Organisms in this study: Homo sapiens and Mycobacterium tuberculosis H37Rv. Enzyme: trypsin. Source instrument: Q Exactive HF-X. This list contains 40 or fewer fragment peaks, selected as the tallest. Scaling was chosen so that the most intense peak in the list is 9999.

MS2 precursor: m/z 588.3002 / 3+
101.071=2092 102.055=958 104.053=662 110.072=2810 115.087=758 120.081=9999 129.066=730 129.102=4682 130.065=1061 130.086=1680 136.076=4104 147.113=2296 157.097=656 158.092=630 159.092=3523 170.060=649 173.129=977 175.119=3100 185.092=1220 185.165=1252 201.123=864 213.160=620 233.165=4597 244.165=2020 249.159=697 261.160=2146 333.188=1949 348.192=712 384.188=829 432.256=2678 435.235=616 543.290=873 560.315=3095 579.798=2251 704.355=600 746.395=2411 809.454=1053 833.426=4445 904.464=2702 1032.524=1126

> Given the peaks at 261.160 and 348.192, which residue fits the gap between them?
The spacing of 87.032 matches serine (S), whose residue mass is 87.032.

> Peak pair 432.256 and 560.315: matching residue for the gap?
The step is 128.059; glutamine (Q) has residue mass 128.059 and matches it.

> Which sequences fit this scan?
{"FLSPSAQQASWQVSAR": "99%"}

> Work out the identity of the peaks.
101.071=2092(Q immonium) 102.055=958(unassigned) 104.053=662(unassigned) 110.072=2810(unassigned) 115.087=758(unassigned) 120.081=9999(F immonium) 129.066=730(unassigned) 129.102=4682(unassigned) 130.065=1061(unassigned) 130.086=1680(unassigned) 136.076=4104(unassigned) 147.113=2296(unassigned) 157.097=656(internal-SP-28) 158.092=630(y1-17) 159.092=3523(W immonium) 170.060=649(unassigned) 173.129=977(internal-LS-28) 175.119=3100(y1) 185.092=1220(internal-SP) 185.165=1252(unassigned) 201.123=864(internal-LS) 213.160=620(unassigned) 233.165=4597(a2) 244.165=2020(unassigned) 249.159=697(unassigned) 261.160=2146(b2) 333.188=1949(y3) 348.192=712(b3) 384.188=829(internal-PSAQ) 432.256=2678(y4) 435.235=616(unassigned) 543.290=873(y5-17) 560.315=3095(y5) 579.798=2251(unassigned) 704.355=600(unassigned) 746.395=2411(y6) 809.454=1053(unassigned) 833.426=4445(y7) 904.464=2702(y8) 1032.524=1126(y9)

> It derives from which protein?
Apolipoprotein B-100 (APOB, P04114, Homo sapiens), residues 3077 to 3092.

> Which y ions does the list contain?
y1, y3, y4, y5, y6, y7, y8 and y9.

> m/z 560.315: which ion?
m/z 560.315 is labelled y5, which refers to the last 5 residues (QVSAR), charge 1+.